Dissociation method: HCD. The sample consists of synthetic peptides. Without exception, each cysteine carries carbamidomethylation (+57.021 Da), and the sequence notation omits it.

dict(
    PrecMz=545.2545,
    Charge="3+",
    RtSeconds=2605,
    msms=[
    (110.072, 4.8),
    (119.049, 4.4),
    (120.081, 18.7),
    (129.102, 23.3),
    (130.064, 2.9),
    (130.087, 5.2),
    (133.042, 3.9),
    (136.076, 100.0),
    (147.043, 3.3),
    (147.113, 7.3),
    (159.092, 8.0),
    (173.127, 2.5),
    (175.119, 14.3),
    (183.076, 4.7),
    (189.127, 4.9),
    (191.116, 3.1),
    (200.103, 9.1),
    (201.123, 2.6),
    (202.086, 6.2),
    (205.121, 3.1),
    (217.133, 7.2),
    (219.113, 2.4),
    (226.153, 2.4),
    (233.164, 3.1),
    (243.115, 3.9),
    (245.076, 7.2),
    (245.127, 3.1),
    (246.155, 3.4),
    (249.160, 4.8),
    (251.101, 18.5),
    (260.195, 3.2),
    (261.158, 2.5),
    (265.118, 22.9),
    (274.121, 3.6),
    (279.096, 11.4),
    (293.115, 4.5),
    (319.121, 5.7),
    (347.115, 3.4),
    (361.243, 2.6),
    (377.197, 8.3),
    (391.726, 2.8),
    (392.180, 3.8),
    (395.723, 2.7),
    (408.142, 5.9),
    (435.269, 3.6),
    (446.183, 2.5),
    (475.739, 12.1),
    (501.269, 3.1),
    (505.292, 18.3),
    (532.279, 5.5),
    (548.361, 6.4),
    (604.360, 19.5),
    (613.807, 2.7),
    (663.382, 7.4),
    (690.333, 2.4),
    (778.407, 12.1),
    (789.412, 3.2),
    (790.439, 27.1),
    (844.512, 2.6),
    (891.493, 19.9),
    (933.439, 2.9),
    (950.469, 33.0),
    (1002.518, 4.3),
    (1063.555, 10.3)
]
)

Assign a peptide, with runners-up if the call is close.
YEDYLCWVKMAR
Conf.: 99%

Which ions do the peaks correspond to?
133.042 [immonium C(cam)]; 136.076 [immonium Y]; 159.092 [immonium W]; 175.119 [y1]; 245.076 [int(ED)]; 246.155 [y2]; 251.101 [int(DY-CO)]; 265.118 [a2]; 274.121 [int(LC)]; 279.096 [int(DY)]; 293.115 [b2]; 319.121 [int(CW-CO)]; 347.115 [int(CW)]; 377.197 [y3]; 392.180 [int(DYL)]; 395.723 [y6^2]; 408.142 [b3]; 446.183 [int(CWV)]; 475.739 [y7^2]; 505.292 [y4]; 532.279 [y8^2]; 604.360 [y5]; 613.807 [y9^2]; 790.439 [y6]; 933.439 [y7-NH3]; 950.469 [y7]; 1063.555 [y8]